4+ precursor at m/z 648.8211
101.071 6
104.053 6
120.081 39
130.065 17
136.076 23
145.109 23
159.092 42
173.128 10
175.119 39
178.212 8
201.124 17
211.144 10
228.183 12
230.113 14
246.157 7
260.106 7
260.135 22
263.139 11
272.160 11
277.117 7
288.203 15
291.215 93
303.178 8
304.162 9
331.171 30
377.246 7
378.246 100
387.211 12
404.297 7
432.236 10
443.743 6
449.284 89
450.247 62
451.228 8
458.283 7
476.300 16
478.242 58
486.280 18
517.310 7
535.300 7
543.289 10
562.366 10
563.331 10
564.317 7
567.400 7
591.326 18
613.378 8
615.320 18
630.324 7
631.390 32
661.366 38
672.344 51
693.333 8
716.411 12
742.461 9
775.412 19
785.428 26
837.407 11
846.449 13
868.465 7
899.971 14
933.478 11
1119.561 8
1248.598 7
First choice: (+144.10)-QNVEGITQAMQEWSANPLFER (confidence 0.99)
Error: -0.3 ppm
Intensity explained: 34%
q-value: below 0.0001
Source protein: Dynein axonemal heavy chain 17 (Dnah17, Q69Z23)
Protein positions: 784-804
Fragment matches: 175.119 = y1+ +R, 304.162 = y2+ +E, 451.228 = y3+ +F, 564.317 = y4+ +L, 661.366 = y5+ +P, 775.412 = y6+ +N, 846.449 = y7+ +A, 933.478 = y8+ +S, 1119.561 = y9+ +W, 1248.598 = y10+ +E, 387.211 = b2+ +(+144.10)-QN, 486.280 = b3+ +V, 615.320 = b4+ +E, 672.344 = b5+ +G, 785.428 = b6+ +I, 868.465 = b7-H2O+, 458.283 = a3+, 272.160 = int(GIT), 101.071 = Q immonium, 104.053 = M immonium, 120.081 = F immonium, 159.092 = W immonium, 145.109 = intact tag

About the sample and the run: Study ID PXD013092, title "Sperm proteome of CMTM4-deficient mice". The sample was taken from Mus musculus. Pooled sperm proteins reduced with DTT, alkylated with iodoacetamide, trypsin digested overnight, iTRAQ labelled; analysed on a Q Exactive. Recorded for this sample: material: sperm; itraq mix: Cmtm4 knockout and wild type. Enzyme: trypsin. Spectra from Q Exactive.